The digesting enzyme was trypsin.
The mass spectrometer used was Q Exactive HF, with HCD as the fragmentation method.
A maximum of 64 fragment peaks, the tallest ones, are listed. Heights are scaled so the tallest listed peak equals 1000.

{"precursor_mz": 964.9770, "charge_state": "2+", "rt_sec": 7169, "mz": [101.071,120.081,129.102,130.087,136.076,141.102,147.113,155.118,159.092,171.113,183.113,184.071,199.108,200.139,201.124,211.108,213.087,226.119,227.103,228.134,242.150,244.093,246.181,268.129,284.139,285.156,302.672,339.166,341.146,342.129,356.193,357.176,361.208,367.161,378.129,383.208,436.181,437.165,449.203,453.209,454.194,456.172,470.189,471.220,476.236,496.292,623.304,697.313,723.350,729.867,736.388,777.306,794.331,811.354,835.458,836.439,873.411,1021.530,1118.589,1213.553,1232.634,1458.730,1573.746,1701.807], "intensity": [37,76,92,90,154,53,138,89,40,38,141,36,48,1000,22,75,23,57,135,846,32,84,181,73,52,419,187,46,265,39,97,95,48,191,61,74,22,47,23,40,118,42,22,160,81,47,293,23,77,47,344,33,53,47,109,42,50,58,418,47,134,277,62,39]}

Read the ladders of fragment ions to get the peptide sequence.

The uncharged mass of the precursor at m/z 964.9770 (2+) is 1927.939 Da.

y series, C-terminal residue first, counted from water plus a proton (19.018):
y1 147.113: +128.095 = K
y2 246.181: +99.068 = V
y3 361.208: +115.027 = D
y4 476.236: +115.028 = D
y5 623.304: +147.068 = F
y6 736.388: +113.084 = L/I
y7 835.458: +99.070 = V
y8 1021.530: +186.072 = W
y9 1118.589: +97.059 = P
y10 1232.634: +114.045 = N
y12 1458.730: +226.096 = possibly E + P (order not shown)
y13 1573.746: +115.016 = D
y? 1701.807: +128.061 = possibly Q, or A + G (order not shown)
Intact peptide (MH+) less the final y ion: 227.14 = possibly A + R, or L/I + N, or Q + V (order not shown)

b ladder as read from the N-terminus, with a proton (1.007) as the base:
b2 228.134: +227.127 = possibly A + R, or L/I + N, or Q + V (order not shown)
b3 285.156: +57.022 = G
b4 356.193: +71.037 = A
b5 471.220: +115.027 = D
b7 697.313: +226.093 = possibly E + P (order not shown)
b8 811.354: +114.041 = N

Result: (227.127 Da)GAD(226.093 Da)NPWVLFDDVK, incomplete where a mass is shown. Mass does not tell L from I, so L stands for either.

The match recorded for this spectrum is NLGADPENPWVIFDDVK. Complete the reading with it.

NL accounts for the 227.127 gap (calc. 227.127).
PE accounts for the 226.093 gap (calc. 226.095).
The whole peptide comes to 1927.932 Da, against 1927.939 measured.

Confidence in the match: high, 99%
Assignments:
147.113	y1
246.181	y2
361.208	y3
476.236	y4
623.304	y5
736.388	y6
835.458	y7
1021.530	y8
1118.589	y9
1232.634	y10
1458.730	y12
729.867	y12^2
1573.746	y13
1701.807	y15
228.134	b2
285.156	b3
356.193	b4
471.220	b5
697.313	b7
811.354	b8
129.102	y1-18
130.087	y1-17
211.108	b2-17
268.129	b3-17
339.166	b4-17
453.209	b5-18
454.194	b5-17
794.331	b8-17
200.139	a2
171.113	int(LG)
199.108	int(PE-28)
213.087	int(DP)
227.103	int(PE)
242.150	int(LGA)
244.093	int(EN)
284.139	int(PW)
341.146	int(PEN)
342.129	int(DPE)
357.176	int(LGAD)
378.129	int(FDD)
383.208	int(PWV)
456.172	int(DPEN)
496.292	int(PWVI)
723.350	int(PENPWV)
120.081	F immonium
159.092	W immonium